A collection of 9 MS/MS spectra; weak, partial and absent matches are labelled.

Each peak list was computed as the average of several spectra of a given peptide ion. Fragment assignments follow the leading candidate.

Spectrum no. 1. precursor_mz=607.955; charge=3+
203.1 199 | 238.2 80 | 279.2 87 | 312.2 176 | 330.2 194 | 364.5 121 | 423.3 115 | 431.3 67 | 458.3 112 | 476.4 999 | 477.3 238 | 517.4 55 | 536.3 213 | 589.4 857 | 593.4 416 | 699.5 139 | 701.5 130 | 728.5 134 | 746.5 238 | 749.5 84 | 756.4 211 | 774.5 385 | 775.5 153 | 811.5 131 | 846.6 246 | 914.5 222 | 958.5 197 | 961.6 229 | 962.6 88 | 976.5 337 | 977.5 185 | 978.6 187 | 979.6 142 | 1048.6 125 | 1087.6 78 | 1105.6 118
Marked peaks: 476.4 -> y4; 589.4 -> y5 +I; 846.6 -> y7 +EQ; 961.6 -> y8 +D; 1048.6 -> y9 +S; 774.5 -> b7; 431.3 -> b8 2+ +S; 976.5 -> b9 +D; 1105.6 -> b10 +E; 458.3 -> y4-H2O; 699.5 -> y6-H2O; 536.3 -> b5-H2O; 593.4 -> b6-H2O; 756.4 -> b7-H2O; 958.5 -> b9-H2O; 1087.6 -> b10-H2O; 746.5 -> a7; 477.3 -> y4 13C; 775.5 -> b7 13C; 962.6 -> y8 13C; 977.5 -> b9 13C
Candidate: EVHTSGYSDEQISELK (prob. 90%)
Calculated monoisotopic mass: 1820.8428 Da

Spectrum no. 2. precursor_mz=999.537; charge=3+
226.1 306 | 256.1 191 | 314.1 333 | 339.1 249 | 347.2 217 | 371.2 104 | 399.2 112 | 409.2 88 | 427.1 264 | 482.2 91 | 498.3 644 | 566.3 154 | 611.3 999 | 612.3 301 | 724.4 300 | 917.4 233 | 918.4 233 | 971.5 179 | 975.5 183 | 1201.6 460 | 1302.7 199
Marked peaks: 347.2 -> y3 +LSK; 917.4 -> y8; 1302.7 -> y12; 256.1 -> b3 +AIA; 498.3 -> b5 +EL; 611.3 -> b6 +L; 724.4 -> b7 +I; 612.3 -> b6 13C
Candidate: AIAELLIPQLEFLNEEGAQAELWALSK (prob. 90%)
Calculated monoisotopic mass: 2995.5906 Da

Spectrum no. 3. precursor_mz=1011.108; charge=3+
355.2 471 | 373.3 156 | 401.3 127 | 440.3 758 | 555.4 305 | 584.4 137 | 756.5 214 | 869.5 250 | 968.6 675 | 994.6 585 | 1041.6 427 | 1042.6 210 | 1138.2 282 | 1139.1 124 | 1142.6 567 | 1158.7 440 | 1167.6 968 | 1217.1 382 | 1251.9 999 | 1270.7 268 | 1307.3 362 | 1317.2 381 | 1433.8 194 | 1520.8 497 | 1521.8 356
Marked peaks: 440.3 -> y3 +QHR; 555.4 -> y4 +D; 1041.6 -> y9; 1142.6 -> y10 +T; 1270.7 -> y11 +Q; 1433.8 -> y12 +Y; 1520.8 -> y13 +S; 1138.2 -> y19 2+; 1251.9 -> y22 2+ +AVG; 968.6 -> y26 3+; 401.3 -> b4; 756.5 -> b14 2+; 373.3 -> a4; 1042.6 -> y9 13C; 1521.8 -> y13 13C
Candidate: EGTIEAVGC(+57.02)DNDHLSYQTGAQTEDQHR (prob. 90%)
Calculated monoisotopic mass: 3030.3010 Da

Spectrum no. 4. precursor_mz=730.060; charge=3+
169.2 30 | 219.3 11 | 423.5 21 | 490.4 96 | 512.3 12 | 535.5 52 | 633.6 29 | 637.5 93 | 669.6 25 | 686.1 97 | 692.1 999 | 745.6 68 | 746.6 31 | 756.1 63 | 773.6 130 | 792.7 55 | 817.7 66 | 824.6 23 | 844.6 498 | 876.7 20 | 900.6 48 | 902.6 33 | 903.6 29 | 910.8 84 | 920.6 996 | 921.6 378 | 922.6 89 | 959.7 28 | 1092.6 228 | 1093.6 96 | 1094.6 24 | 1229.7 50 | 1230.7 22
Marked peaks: 490.4 -> y4; 637.5 -> y5 +F; 920.6 -> y8 +PSV; 1092.6 -> y10 +GD; 1229.7 -> y11 +H; 756.1 -> y14 2+ +PLA; 910.8 -> y17 2+ +PVL; 692.1 -> y19 3+ +PR; 959.7 -> b9; 902.6 -> y8-H2O; 686.1 -> y19-H2O 3+ or y19-NH3 3+; 921.6 -> y8 13C; 1093.6 -> y10 13C; 1230.7 -> y11 13C
Candidate: DPRPVLPLAHGDPSVFPAFR (prob. 90%)
Calculated monoisotopic mass: 2187.1589 Da

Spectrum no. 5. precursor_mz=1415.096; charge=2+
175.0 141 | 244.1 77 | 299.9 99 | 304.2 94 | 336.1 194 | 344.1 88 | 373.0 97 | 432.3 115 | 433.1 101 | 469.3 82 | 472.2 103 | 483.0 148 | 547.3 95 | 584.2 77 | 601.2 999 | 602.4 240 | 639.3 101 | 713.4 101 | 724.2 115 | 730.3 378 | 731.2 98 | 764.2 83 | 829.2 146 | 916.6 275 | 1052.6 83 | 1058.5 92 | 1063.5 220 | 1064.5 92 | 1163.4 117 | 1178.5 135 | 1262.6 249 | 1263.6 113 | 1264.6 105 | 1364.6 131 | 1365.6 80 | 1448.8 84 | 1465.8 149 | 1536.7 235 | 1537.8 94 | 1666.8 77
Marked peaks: 175.0 -> y1 +R; 304.2 -> y2 +E; 730.3 -> y6; 916.6 -> y8 +SV; 1063.5 -> y9 +F; 1178.5 -> y10 +D; 1465.8 -> y13 +TGE; 1536.7 -> y14 +A; 344.1 -> b3 +DLD; 472.2 -> b4 +Q; 764.2 -> b6 +EY; 713.4 -> y6-NH3; 584.2 -> b5-NH3; 601.2 -> y5 or b5; 1364.6 -> y12 or b12; 731.2 -> y6 13C; 1064.5 -> y9 13C; 1537.8 -> y14 13C
Candidate: DLDQEYEGN(+0.98)VEATGEDFSVEPAEER (prob. 65%) / DLDQ(+0.98)EYEGNVEATGEDFSVEPAEER (prob. 30%)
These differ only in where the modification sits.

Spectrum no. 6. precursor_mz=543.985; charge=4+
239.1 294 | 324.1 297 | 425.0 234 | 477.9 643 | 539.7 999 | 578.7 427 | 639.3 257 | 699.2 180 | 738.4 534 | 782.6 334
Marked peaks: 782.6 -> y15 2+; 738.4 -> b16 2+; 324.1 -> a3; 539.7 -> p-H2O 4+
Candidate: (+42.01)-ATHAGENGSGHENGGGHAEWR (prob. 60%)

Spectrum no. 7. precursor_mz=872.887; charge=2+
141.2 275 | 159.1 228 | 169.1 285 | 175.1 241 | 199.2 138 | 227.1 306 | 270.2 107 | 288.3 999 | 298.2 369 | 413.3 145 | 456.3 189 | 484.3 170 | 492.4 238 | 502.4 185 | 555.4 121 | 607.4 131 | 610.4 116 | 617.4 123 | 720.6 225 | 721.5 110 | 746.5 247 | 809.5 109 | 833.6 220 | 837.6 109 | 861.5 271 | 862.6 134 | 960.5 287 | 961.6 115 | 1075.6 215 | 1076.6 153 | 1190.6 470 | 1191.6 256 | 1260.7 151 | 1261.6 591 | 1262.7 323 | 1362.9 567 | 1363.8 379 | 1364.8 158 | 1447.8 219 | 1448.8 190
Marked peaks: 175.1 -> y1 +R; 288.3 -> y2 +L; 502.4 -> y4 +VD; 617.4 -> y5 +D; 746.5 -> y6 +E; 861.5 -> y7 +D; 960.5 -> y8 +V; 1075.6 -> y9 +D; 1190.6 -> y10 +D; 1261.6 -> y11 +A; 1447.8 -> y12 +W; 837.6 -> y14 2+ +PE; 169.1 -> b2 +AP; 298.2 -> b3 +E; 484.3 -> b4 +W; 555.4 -> b5 +A; 141.2 -> a2; 270.2 -> a3; 456.3 -> a4; 159.1 -> Imm-W; 862.6 -> y7 13C; 961.6 -> y8 13C; 1076.6 -> y9 13C; 1191.6 -> y10 13C; 1262.7 -> y11 13C; 1448.8 -> y12 13C
Candidate: APEWADDVDEDVDLR (prob. 99%)
Calculated monoisotopic mass: 1743.7588 Da

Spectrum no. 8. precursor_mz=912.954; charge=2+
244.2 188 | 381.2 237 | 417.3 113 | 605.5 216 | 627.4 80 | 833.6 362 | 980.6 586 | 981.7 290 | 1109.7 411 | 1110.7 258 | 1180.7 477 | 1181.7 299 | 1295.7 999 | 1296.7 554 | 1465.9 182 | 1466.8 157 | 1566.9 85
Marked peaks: 605.5 -> y5; 833.6 -> y7 +VE; 980.6 -> y8 +F; 1109.7 -> y9 +E; 1180.7 -> y10 +A; 1295.7 -> y11 +D; 1465.9 -> y13 +GI; 1566.9 -> y14 +T; 417.3 -> b4; 627.4 -> b6-H2O; 981.7 -> y8 13C; 1110.7 -> y9 13C; 1181.7 -> y10 13C; 1296.7 -> y11 13C; 1466.8 -> y13 13C
Candidate: EETGIDAEFVEVLAFR (prob. 99%)
Calculated monoisotopic mass: 1823.8941 Da

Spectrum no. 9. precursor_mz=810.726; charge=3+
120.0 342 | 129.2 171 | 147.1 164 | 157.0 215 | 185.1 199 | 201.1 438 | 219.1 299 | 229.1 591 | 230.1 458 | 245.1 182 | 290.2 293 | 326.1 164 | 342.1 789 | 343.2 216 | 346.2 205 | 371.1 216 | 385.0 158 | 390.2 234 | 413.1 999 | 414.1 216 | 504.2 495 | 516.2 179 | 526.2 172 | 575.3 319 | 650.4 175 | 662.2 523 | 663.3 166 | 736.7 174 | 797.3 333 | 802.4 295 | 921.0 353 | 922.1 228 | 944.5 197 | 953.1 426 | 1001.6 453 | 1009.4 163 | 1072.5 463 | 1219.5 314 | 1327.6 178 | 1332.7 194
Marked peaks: 346.2 -> y3 +GNR; 504.2 -> y5 +GT; 575.3 -> y6 +A; 662.2 -> y7 +S; 1327.6 -> y14; 953.1 -> y19 2+; 229.1 -> b2 +DI; 342.1 -> b3 +L; 413.1 -> b4 +A; 526.2 -> b5 +I; 157.0 -> y1-H2O; 802.4 -> b16-H2O 2+; 201.1 -> a2; 1009.4 -> y10 or y20 2+; 120.0 -> Imm-F; 414.1 -> b4 13C; 663.3 -> y7 13C
Candidate: DILAIPM(+15.99)SM(+15.99)VSSGSSIFSAGTGNR (prob. 90%)
Calculated monoisotopic mass: 2429.1567 Da

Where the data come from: Derived from Zea mays. Fragmentation = HCD. Fragments were measured at unit resolution, so match them within 0.5 m/z.